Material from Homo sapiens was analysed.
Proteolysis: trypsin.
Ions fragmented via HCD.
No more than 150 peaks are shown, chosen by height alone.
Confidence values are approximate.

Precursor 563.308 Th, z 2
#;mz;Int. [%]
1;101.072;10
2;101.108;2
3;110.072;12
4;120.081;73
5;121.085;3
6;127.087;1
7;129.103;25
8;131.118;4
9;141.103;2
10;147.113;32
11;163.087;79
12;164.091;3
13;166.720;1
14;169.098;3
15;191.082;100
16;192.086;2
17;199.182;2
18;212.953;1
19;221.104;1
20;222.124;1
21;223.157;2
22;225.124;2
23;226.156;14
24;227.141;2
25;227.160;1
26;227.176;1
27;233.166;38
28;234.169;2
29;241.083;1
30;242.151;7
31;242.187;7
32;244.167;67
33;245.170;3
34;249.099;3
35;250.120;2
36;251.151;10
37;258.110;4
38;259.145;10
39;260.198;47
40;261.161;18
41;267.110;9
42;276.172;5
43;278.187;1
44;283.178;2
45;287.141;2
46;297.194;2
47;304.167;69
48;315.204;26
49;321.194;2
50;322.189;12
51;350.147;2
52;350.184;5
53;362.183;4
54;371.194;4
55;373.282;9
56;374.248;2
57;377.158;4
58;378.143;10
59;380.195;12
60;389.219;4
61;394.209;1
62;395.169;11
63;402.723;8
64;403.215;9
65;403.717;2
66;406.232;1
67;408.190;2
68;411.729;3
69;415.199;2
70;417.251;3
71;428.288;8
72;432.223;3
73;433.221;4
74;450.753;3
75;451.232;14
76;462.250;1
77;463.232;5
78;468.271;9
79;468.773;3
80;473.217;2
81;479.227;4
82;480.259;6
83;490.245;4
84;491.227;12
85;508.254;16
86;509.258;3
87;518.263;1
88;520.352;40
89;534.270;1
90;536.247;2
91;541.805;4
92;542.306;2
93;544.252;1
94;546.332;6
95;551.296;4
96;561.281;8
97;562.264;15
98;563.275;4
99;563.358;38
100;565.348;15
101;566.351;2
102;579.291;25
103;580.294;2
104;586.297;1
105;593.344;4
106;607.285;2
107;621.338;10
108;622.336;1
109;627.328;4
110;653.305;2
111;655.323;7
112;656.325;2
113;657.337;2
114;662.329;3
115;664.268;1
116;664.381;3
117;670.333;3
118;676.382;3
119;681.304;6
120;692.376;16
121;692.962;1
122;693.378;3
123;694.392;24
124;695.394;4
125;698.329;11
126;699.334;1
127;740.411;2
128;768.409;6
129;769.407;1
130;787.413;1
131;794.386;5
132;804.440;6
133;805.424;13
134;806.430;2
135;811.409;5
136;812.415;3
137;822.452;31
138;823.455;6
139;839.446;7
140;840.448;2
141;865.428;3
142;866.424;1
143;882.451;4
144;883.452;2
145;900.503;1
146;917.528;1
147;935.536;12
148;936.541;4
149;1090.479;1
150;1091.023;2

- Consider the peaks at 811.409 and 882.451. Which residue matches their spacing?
  Observed 71.042, residue mass 71.037, matched to alanine (A).

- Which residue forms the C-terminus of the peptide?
  K, that is, lysine.

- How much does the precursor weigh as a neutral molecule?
  Using (m/z − 1.00728) × 2, the mass is 1124.601 Da.

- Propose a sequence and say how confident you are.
  [Carbamyl]-FLQEHLAPK
Certainty: confident

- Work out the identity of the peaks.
  101.072 → immonium Q
101.108 → immonium K
110.072 → immonium H
120.081 → immonium F
121.085 → immonium F 13C
129.103 → y1-H2O
141.103 → internal AP-CO
147.113 → y1
163.087 → a1
164.091 → a1 13C
169.098 → internal AP
191.082 → b1
192.086 → b1 13C
223.157 → internal HL-CO
226.156 → y2-H2O
227.141 → y2-NH3
227.160 → y2-H2O 13C
242.151 → internal LQ
244.167 → y2
245.170 → y2 13C
249.099 → internal EH-H2O
251.151 → internal HL
258.110 → internal QE
267.110 → internal EH
276.172 → a2
283.178 → y5^2+
297.194 → y3-H2O
304.167 → b2
315.204 → y3
322.189 → internal HLA
362.183 → internal EHL-H2O
371.194 → internal LQE
377.158 → internal QEH-H2O
380.195 → internal EHL
395.169 → internal QEH
402.723 → y7-H2O^2+
403.215 → y7-NH3^2+
403.717 → y7-NH3^2+ 13C
411.729 → y7^2+
415.199 → b3-NH3
428.288 → y4
432.223 → b3
451.232 → internal EHLA
468.271 → y8^2+
468.773 → y8^2+ 13C
508.254 → internal LQEH
509.258 → internal LQEH 13C
565.348 → y5
566.351 → y5 13C
670.333 → a5
676.382 → y6-H2O
681.304 → b5-NH3
694.392 → y6
695.394 → y6 13C
698.329 → b5
699.334 → b5 13C
794.386 → b6-NH3
804.440 → y7-H2O
805.424 → y7-NH3
806.430 → y7-NH3 13C
811.409 → b6
812.415 → b6 13C
822.452 → y7
823.455 → y7 13C
865.428 → b7-NH3
866.424 → b7-NH3 13C
882.451 → b7
883.452 → b7 13C
917.528 → y8-H2O
935.536 → y8
936.541 → y8 13C

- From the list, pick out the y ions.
  y1, y2, y3, y4, y5, y6, y7 and y8.